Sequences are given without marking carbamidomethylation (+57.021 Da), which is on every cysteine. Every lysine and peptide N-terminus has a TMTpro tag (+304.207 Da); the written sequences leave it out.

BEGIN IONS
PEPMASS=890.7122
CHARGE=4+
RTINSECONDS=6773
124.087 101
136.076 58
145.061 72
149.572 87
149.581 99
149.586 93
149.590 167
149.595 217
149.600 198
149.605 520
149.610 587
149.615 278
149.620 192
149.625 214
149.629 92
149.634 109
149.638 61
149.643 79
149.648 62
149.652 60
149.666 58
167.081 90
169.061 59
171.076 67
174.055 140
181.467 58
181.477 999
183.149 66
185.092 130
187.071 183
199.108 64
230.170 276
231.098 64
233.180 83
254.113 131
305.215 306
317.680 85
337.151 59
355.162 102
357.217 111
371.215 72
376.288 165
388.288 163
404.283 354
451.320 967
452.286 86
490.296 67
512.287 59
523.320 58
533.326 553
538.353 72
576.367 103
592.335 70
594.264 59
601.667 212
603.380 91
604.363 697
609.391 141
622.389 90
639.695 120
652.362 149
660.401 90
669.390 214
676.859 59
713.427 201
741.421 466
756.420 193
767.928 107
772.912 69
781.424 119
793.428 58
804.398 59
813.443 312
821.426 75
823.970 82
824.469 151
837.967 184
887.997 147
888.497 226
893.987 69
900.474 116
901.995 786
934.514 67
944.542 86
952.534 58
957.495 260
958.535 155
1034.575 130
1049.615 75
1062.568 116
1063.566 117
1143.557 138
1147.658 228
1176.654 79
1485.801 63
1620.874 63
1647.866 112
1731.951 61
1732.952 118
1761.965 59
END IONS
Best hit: VEAHPENNRPIIQIPSSTEGEGSGSW[+31.9898]K
Estimated confidence: 90%
PTMs: dioxidation on W26; Elemental formula: C141[13C]14H245N39[15N]4O52; Theoretical neutral mass: 3558.8200 Da; Matched intensity: 41%; Backbone bonds with an ion: 15 of 26; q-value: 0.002; Organism: Mus musculus; Observed mass: 3558.820 Da
Peak identities: y1 at 451.320 | y2 at 669.390 | y3 at 756.420 | y4 at 813.443 | y5 at 900.474 | y6 at 957.495 | y8 at 1143.557 | b1 at 404.283 | b2 at 533.326 | b3 at 604.363 | b4 at 741.421 | b4^2 at 371.215 | b11^2 at 781.424 | b12^2 at 837.967 | b13^2 at 901.995 | b13^3 at 601.667 | b14^2 at 958.535 | y2-17 at 652.362 | b11-17^2 at 772.912 | a1 at 376.288 | a3 at 576.367 | a4 at 713.427 | int PIIQ at 452.286 | whole tag at 305.215

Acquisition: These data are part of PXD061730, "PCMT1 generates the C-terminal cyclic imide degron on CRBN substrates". The study's record names Homo sapiens and Mus musculus. The sample: run type: fraction series; material: hippocampus; tmt channels: wild type and Crbn knockout mice (4 each); fraction: 7. Cleaved with trypsin. These are HCD spectra acquired on Orbitrap Eclipse.